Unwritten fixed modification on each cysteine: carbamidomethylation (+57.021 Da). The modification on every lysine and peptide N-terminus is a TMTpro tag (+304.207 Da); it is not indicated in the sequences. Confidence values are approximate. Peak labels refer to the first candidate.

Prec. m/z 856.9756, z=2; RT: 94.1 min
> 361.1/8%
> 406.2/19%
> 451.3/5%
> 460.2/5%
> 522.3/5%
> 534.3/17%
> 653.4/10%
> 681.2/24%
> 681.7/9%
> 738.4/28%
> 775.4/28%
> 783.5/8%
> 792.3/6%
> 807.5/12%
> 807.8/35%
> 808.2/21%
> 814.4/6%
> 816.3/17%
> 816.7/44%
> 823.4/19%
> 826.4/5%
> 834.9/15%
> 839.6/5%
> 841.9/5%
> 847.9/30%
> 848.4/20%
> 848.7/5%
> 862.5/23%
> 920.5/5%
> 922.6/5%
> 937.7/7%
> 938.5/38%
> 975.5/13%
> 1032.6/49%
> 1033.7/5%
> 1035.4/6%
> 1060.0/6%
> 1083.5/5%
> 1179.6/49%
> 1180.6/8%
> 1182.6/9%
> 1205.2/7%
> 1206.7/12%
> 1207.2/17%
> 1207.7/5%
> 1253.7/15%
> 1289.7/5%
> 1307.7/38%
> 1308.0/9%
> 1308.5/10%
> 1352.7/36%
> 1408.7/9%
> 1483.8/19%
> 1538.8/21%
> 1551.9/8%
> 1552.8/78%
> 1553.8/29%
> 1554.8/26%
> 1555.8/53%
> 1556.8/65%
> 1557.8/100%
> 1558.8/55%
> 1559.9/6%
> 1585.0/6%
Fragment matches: 361.1: y2 +WR; 460.2: y3 +V; 775.4: y6 +PFA; 862.5: y7 +S; 975.5: y8 +I; 1032.6: y9 +G; 1179.6: y10 +F; 1307.7: y11 +Q; 406.2: b1 +T; 534.3: b2 +Q; 681.2: b3 +F; 738.4: b4 +G; 938.5: b6 +IS; 1182.6: b8 +PF; 1253.7: b9 +A; 1352.7: b10 +V; 1538.8: b11 +W; 1289.7: y11-H2O; 920.5: b6-H2O; 653.4: a3; 823.4: a5; 847.9: prec-H2O^2+; 1033.7: y9 13C; 1180.6: y10 13C
Candidate: TQFGISPFAVWR
Assignment confidence: near certain
Modifications: only the fixed ones; Elemental formula: C76[13C]7H122N18[15N]2O19; Monoisotopic mass: 1711.9371 Da; Bond coverage: 10 of 11; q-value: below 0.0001; Taxon: Streptomyces formicae

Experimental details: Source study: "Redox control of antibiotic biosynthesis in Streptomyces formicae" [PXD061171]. Organism of origin: Streptomyces formicae. Conditions of this sample: material: whole-cell biomass; medium: SFM agar; time: 5 days growth. Proteins were cut into peptides with trypsin. Measured on Orbitrap Eclipse (CID). Fragment m/z values are accurate only to about 0.5.